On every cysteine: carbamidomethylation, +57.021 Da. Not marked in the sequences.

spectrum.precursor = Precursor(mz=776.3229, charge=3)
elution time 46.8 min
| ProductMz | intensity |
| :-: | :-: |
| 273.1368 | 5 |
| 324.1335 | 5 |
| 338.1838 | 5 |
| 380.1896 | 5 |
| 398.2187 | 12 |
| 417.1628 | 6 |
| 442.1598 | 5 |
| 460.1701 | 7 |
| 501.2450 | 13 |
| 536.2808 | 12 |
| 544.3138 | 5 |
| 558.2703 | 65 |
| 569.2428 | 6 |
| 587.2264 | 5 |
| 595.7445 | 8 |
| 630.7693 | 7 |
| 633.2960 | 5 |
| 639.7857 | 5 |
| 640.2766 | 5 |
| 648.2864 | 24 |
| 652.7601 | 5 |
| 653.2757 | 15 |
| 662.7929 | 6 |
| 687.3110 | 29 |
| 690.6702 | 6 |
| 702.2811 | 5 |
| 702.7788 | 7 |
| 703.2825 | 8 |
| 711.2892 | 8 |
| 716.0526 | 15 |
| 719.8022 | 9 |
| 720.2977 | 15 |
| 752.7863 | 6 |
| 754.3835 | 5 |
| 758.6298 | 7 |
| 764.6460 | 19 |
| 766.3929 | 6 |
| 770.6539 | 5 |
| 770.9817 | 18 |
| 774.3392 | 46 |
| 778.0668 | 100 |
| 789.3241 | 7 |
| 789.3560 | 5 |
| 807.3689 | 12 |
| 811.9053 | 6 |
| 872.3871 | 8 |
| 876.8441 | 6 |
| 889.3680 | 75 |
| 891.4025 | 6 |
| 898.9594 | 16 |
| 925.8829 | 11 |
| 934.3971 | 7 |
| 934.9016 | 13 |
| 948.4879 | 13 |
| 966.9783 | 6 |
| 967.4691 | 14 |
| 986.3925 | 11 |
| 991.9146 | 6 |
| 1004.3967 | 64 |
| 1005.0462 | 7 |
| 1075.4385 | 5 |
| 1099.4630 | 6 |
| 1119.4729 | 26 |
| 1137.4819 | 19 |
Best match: ESENPHLTDNWDDSEGYYR
Conf.: 0.99
Theoretical neutral mass: 2325.9410 Da; Precursor error: +2.5 ppm; Share of listed intensity explained: 56%; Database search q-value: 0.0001; Residues the ladder does not order: S2-N4, P5-L7, T8-D9, Y18-R19
Fragment annotation: 338.1838 y2 | 442.1598 b4-H2O | 460.1701 b4 | 501.2450 y3 | 558.2703 y4 | 569.2428 b10 2+ | 587.2264 y9-NH3 2+ | 595.7445 y9 2+ | 652.7601 y10 2+ | 653.2757 b11-H2O 2+ | 687.3110 y5 | 711.2892 b12-NH3 2+ | 719.8022 b12 2+ | 720.2977 b12 2+ iso1 | 770.6539 precursor-NH3 3+ | 774.3392 y6 | 789.3560 b7-H2O | 807.3689 b7 | 876.8441 b15-NH3 2+ | 889.3680 y7 | 925.8829 y15-NH3 2+ | 934.3971 y15 2+ | 934.9016 y15 2+ iso1 | 986.3925 y8-H2O | 1004.3967 y8 | 1099.4630 y18 2+ | 1119.4729 b10-H2O | 1137.4819 b10

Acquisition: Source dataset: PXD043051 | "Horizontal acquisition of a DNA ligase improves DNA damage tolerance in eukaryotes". The sample under study is from Adineta vaga. The proteins had been digested by trypsin. Spectrometer: timsTOF Pro.